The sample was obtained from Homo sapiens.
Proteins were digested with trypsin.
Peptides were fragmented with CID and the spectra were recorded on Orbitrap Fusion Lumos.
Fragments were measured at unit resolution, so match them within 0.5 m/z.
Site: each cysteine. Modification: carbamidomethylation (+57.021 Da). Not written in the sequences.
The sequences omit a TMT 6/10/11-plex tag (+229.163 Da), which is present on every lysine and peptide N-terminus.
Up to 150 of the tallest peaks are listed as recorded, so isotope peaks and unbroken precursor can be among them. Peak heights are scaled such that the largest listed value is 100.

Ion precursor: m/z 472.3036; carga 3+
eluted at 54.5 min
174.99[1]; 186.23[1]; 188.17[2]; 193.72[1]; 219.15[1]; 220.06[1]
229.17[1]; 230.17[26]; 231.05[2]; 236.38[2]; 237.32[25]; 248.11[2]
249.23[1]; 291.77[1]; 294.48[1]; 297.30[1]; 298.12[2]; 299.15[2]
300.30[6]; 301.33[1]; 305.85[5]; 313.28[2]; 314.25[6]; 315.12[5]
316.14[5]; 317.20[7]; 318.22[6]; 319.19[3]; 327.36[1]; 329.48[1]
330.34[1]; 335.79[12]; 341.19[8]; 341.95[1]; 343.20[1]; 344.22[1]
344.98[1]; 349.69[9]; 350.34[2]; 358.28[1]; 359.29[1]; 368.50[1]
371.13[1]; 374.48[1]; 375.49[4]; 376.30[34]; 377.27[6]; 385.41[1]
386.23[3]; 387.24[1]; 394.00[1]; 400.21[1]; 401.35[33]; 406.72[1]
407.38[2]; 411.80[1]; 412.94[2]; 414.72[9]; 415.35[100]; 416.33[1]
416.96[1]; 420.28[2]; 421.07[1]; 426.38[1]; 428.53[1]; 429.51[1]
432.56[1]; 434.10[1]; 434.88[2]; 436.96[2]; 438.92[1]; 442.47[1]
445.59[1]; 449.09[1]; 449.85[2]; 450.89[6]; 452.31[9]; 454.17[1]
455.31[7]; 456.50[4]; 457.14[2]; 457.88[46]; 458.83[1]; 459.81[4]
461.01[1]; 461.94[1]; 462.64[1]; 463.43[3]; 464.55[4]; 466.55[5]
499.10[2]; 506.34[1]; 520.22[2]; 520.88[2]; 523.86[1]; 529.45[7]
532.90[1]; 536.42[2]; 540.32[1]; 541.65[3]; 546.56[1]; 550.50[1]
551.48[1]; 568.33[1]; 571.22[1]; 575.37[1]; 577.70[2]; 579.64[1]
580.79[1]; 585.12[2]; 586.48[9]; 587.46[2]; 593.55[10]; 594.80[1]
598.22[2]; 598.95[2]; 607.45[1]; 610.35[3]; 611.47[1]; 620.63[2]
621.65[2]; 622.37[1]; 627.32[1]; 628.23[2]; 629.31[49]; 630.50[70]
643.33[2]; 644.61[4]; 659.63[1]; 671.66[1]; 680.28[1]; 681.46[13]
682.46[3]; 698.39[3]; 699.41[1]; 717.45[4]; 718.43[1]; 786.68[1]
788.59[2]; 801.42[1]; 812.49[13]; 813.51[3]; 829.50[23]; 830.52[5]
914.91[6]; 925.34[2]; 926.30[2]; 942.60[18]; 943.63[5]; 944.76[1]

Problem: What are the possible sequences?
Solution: RIQAMIPK (0.99)

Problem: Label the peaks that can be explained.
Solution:
- y2^2, 237.32
- b4^2, 349.69
- y1, 376.30
- y1 13C, 377.27
- b5^2, 415.35
- y2-H2O, 455.31
- y3, 586.48
- y3 13C, 587.46
- b4-NH3, 681.46
- b4-NH3 13C, 682.46
- b4, 698.39
- b4 13C, 699.41
- y4, 717.45
- y4 13C, 718.43
- y5, 788.59
- b5-NH3, 812.49
- b5-NH3 13C, 813.51
- b5, 829.50
- b5 13C, 830.52
- b6, 942.60
- b6 13C, 943.63